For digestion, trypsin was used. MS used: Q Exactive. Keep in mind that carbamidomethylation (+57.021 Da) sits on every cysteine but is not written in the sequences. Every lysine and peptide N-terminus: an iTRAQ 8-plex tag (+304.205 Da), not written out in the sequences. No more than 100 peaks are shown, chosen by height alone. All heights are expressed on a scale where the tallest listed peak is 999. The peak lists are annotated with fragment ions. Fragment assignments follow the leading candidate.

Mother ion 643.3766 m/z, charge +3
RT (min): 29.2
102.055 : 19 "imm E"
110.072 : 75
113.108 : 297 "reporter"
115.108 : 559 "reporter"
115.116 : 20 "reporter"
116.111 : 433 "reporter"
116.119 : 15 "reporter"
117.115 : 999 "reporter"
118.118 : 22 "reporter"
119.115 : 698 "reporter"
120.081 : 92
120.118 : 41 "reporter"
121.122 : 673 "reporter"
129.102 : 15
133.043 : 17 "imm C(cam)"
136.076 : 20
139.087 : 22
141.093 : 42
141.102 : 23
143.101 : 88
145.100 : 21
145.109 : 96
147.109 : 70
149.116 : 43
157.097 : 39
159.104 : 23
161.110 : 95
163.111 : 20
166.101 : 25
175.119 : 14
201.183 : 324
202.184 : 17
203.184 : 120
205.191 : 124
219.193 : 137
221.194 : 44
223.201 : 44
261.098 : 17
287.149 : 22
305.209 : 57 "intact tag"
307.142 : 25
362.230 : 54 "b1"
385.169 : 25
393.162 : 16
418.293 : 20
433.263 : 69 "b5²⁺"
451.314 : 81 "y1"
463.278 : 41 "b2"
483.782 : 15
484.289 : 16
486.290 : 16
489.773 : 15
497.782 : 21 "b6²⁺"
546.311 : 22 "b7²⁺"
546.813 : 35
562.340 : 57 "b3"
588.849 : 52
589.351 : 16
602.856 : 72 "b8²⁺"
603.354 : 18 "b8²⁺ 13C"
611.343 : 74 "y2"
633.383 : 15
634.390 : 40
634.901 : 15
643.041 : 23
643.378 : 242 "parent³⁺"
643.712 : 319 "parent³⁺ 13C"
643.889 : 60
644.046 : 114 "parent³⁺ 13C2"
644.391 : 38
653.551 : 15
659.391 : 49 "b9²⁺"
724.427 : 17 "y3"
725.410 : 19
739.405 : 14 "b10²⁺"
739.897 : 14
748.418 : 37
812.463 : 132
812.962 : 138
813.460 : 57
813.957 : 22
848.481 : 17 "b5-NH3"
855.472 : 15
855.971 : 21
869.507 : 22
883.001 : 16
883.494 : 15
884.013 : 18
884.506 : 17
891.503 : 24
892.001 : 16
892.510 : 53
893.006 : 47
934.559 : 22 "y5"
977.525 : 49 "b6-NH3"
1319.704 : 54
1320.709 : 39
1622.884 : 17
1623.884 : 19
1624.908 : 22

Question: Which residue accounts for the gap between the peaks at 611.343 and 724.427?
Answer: The gap equals 113.084 and corresponds to leucine or isoleucine (L/I), which has a residue mass of 113.084.

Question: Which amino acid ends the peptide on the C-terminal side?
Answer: Lysine, i.e. K.

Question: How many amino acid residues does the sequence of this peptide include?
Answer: Number of residues: 11.

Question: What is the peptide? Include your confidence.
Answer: GTVFREPIICK
ID confidence: 0.99

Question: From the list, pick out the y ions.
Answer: y1, y2, y3 and y5.